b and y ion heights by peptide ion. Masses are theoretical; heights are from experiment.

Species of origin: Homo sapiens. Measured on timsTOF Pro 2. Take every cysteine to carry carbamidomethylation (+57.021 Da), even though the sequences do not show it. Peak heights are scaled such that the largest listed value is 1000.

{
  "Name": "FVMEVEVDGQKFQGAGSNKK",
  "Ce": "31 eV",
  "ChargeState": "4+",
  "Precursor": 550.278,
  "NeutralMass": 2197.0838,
  "peaks": [[247.144,587,"b2"],[468.749,402,"y9(2+)"],[476.283,522,"y4"],[507.227,359,"b4"],[533.304,359,"y5"],[604.341,533,"y6"],[606.296,359,"b5"],[625.336,239,"y12(2+)"],[661.363,446,"y7"],[682.849,1000,"y13(2+)"],[705.342,522,"b12(2+)"],[732.384,348,"y14(2+)"],[769.371,902,"b13(2+)"],[789.421,109,"y8"],[846.439,370,"y16(2+)"],[936.490,533,"y9"],[962.449,250,"b18(2+)"],[976.481,250,"y18(2+)"],[1064.585,141,"y10"],[1249.665,293,"y12"]]
}

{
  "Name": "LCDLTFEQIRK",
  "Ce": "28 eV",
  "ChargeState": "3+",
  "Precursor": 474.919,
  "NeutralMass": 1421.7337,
  "peaks": [[389.149,1000,"b3"],[416.298,80,"y3"],[461.261,728,"y7(2+)"],[544.357,288,"y4"],[575.317,240,"y9(2+)"],[673.399,432,"y5"],[820.468,336,"y6"],[921.515,472,"y7"],[1034.599,344,"y8"],[1149.626,168,"y9"]]
}

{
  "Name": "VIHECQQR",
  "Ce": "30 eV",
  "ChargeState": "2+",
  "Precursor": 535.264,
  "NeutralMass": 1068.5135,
  "peaks": [[350.219,235,"b3"],[479.261,255,"b4"],[591.267,479,"y4"],[720.309,1000,"y5"],[857.368,337,"y6"],[970.452,214,"y7"]]
}

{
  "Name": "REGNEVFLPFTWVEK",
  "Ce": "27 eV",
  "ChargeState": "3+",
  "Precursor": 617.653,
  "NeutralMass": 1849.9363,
  "peaks": [[276.155,521,"y2"],[343.172,385,"b3"],[375.224,727,"y3"],[416.701,410,"b7(2+)"],[453.740,1000,"y7(2+)"],[457.215,385,"b4"],[510.282,316,"y8(2+)"],[561.303,547,"y4"],[586.258,932,"b5"],[662.351,342,"y5"],[685.326,513,"b6"],[809.419,171,"y6"],[832.395,470,"b7"],[906.472,820,"y7"],[945.479,85,"b8"],[1019.556,197,"y8"],[1166.625,85,"y9"]]
}

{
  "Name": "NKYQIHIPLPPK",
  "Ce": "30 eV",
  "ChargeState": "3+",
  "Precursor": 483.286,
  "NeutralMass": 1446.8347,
  "peaks": [[244.166,86,"y2"],[276.181,750,"y5(2+)"],[341.218,1000,"y3"],[392.709,359,"b6(2+)"],[406.208,391,"b3"],[497.777,414,"b8(2+)"],[534.267,297,"b4"],[551.355,367,"y5"],[647.351,78,"b5"],[784.410,328,"b6"],[897.494,164,"b7"],[1107.631,250,"b9"]]
}

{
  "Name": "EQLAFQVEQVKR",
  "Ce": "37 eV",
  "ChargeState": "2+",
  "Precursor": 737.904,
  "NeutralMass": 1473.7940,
  "peaks": [[371.193,525,"b3"],[442.230,1000,"b4"],[659.383,488,"y5"],[758.452,137,"y6"],[886.510,600,"y7"],[1033.579,137,"y8"],[1104.616,450,"y9"],[1217.700,438,"y10"]]
}

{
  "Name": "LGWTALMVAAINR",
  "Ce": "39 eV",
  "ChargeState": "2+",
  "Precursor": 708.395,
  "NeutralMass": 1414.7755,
  "peaks": [[289.162,276,"y2"],[357.192,129,"b3"],[402.246,134,"y3"],[458.240,155,"b4"],[473.283,108,"y4"],[529.277,52,"b5"],[544.320,1000,"y5"],[642.361,95,"b6"],[643.389,427,"y6"],[773.401,159,"b7"],[774.429,642,"y7"],[887.513,414,"y8"],[958.550,388,"y9"],[1059.598,159,"y10"],[1245.677,43,"y11"],[1302.699,95,"y12"]]
}

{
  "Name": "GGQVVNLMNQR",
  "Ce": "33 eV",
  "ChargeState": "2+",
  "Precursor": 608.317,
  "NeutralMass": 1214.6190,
  "peaks": [[342.177,507,"b4"],[417.220,307,"y3"],[441.246,427,"b5"],[548.261,1000,"y4"],[661.345,760,"y5"],[775.388,147,"y6"],[874.456,600,"y7"],[973.525,347,"y8"]]
}

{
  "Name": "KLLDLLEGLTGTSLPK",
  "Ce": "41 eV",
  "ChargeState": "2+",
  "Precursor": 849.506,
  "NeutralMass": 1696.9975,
  "peaks": [[242.186,1000,"b2"],[357.250,304,"y3"],[444.282,304,"y4"],[470.297,342,"b4"],[545.329,139,"y5"],[583.381,658,"b5"],[602.351,797,"y6"],[696.465,127,"b6"],[816.483,291,"y8"],[825.508,646,"b7"],[995.614,468,"b9"],[1002.547,291,"y10"],[1228.715,430,"y12"],[1341.762,279,"b13"],[1343.742,152,"y13"],[1454.846,139,"b14"]]
}

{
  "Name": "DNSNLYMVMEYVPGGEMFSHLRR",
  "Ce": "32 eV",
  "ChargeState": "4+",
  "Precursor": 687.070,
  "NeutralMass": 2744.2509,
  "peaks": [[544.236,127,"b5"],[595.298,657,"y10(2+)"],[643.825,863,"y11(2+)"],[693.359,304,"y12(2+)"],[707.299,216,"b6"],[839.412,1000,"y14(2+)"],[937.408,333,"b8"],[1101.518,98,"y18(2+)"],[1197.491,98,"b10"]]
}

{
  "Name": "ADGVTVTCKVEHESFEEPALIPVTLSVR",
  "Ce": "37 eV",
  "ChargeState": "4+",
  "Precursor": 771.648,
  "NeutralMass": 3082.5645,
  "peaks": [[274.187,49,"y2"],[361.219,107,"y3"],[386.240,479,"y7(2+)"],[474.303,41,"y4"],[543.277,45,"b6"],[575.351,238,"y5"],[644.325,53,"b7"],[649.314,45,"b12(2+)"],[674.420,246,"y6"],[713.835,402,"b13(2+)"],[757.351,86,"b14(2+)"],[771.472,1000,"y7"],[829.462,131,"y15(2+)"],[830.885,143,"b15(2+)"],[884.556,41,"y8"],[895.407,193,"b16(2+)"],[959.928,410,"b17(2+)"],[997.640,225,"y9"],[1008.454,53,"b18(2+)"],[1043.973,41,"b19(2+)"],[1100.515,102,"b20(2+)"],[1157.057,115,"b21(2+)"],[1160.562,225,"b11"],[1297.620,119,"b12"],[1660.764,90,"b15"]]
}

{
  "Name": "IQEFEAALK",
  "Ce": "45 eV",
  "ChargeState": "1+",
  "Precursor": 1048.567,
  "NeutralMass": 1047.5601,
  "peaks": [[331.234,459,"y3"],[402.271,1000,"y4"],[518.261,729,"b4"],[531.314,600,"y5"],[647.304,318,"b5"],[718.341,259,"b6"],[789.378,141,"b7"],[902.462,118,"b8"]]
}

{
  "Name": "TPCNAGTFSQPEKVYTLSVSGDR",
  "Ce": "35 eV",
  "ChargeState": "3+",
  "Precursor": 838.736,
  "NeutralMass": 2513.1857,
  "peaks": [[347.167,288,"y3"],[533.268,575,"y5"],[544.218,918,"b5"],[612.833,479,"y11(2+)"],[725.880,603,"y13(2+)"],[733.384,137,"y7"],[833.426,329,"y15(2+)"],[834.432,137,"y8"],[891.412,1000,"b16(2+)"],[1078.535,452,"y20(2+)"],[1158.550,616,"y21(2+)"],[1450.754,658,"y13"]]
}